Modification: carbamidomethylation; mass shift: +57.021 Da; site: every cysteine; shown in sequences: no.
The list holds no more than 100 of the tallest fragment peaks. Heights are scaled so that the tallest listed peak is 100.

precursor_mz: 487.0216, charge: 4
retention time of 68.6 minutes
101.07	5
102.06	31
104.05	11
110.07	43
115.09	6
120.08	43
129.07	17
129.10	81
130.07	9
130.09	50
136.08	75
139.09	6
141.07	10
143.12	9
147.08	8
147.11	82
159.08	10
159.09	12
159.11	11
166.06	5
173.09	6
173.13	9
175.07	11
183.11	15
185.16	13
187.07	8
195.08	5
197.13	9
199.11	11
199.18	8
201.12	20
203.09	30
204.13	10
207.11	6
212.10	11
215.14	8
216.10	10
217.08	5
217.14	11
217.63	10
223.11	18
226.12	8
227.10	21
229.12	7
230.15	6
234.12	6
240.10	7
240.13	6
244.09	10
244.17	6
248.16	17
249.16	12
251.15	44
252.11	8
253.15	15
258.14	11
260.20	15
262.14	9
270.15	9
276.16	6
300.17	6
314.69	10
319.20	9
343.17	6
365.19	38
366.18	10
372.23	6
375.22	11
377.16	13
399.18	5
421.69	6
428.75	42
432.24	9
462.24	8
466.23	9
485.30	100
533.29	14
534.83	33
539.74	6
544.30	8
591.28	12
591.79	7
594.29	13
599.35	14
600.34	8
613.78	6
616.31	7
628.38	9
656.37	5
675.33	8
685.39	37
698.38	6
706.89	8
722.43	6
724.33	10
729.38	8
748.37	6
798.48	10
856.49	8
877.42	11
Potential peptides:
- IHNPATNEVIGRVPQATK (prob. 0.99)
Chemical formula: C84H141N27O26; Theoretical neutral mass: 1944.0541 Da; Intensity explained: 46%; Stretches of unproven order: I1-H2, G11-V13, P14-Q15
Peak identities: 101.07: imm. Q; 102.06: imm. E; 110.07: imm. H; 129.10: y1-H2O; 130.09: y1-NH3; 147.11: y1; 230.15: y2-H2O; 248.16: y2; 251.15: b2; 258.14: b5-H2O++; 270.15: internal PAT; 319.20: y3; 365.19: b3; 366.18: b7-NH3++; 428.75: y8++; 462.24: b4; 485.30: y9++; 533.29: b5; 534.83: y10++; 544.30: y5; 599.35: y11++; 616.31: b6-H2O; 656.37: y12++; 698.38: y13-NH3++; 706.89: y13++; 748.37: b7; 856.49: y8; 877.42: b8

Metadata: The sample originates from Homo sapiens. Recorded for this sample: method: Q Exactive, LC-MS/MS. Dissociation method: HCD.